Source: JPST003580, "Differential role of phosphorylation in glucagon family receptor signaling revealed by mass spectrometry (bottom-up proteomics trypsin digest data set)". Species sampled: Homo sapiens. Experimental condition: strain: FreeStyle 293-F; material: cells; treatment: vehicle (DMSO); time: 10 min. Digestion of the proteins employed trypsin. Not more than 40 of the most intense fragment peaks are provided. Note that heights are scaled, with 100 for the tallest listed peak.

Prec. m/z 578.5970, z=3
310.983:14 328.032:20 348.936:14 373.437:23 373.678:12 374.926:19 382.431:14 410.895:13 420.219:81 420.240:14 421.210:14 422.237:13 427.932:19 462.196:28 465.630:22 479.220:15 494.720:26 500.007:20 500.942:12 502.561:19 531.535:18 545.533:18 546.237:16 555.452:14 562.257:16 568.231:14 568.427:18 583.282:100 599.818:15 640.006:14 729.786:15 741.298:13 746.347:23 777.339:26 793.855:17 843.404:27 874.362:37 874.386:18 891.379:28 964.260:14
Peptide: unknown
Neutral mass: 1732.769 Da